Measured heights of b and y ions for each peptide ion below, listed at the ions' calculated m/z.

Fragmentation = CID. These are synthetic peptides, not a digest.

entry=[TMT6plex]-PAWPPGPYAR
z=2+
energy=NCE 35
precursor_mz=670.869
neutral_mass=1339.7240
No.,Peak m/z,Height,Ion
1,327.223,100,b1
2,398.260,3301,b2
3,506.272,200,y4
4,507.761,300,y9(2+)
5,563.294,600,y5
6,584.339,7300,b3
7,660.346,600,y6
8,681.392,200,b4
9,757.399,10000,y7
10,835.466,600,b6
11,943.478,2000,y8
12,1014.516,600,y9
13,1095.583,200,b8
14,1166.620,600,b9

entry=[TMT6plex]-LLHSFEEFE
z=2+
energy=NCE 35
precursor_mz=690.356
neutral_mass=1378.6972
No.,Peak m/z,Height,Ion
1,295.129,500,y2
2,340.718,300,b4(2+)
3,343.254,1000,b1
4,414.252,600,b5(2+)
5,424.171,200,y3
6,456.338,700,b2
7,462.690,200,y7(2+)
8,478.774,2700,b6(2+)
9,519.232,300,y8(2+)
10,543.295,10000,b7(2+)
11,553.214,800,y4
12,593.397,1700,b3
13,616.829,5801,b8(2+)
14,680.429,2900,b4
15,787.314,200,y6
16,827.498,1000,b5
17,924.373,400,y7
18,956.540,1200,b6
19,1037.457,400,y8
20,1085.583,1000,b7

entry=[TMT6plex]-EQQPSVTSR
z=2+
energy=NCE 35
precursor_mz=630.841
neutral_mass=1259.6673
No.,Peak m/z,Height,Ion
1,262.151,300,y2
2,275.153,200,y5(2+)
3,359.213,4299,b1
4,363.199,800,y3
5,462.267,500,y4
6,487.271,3501,b2
7,549.299,600,y5
8,615.330,10000,b3
9,646.352,6099,y6
10,712.383,300,b4
11,774.410,2200,y7
12,799.415,1700,b5
13,898.483,3701,b6
14,902.469,4399,y8
15,999.531,1899,b7
16,1086.563,2100,b8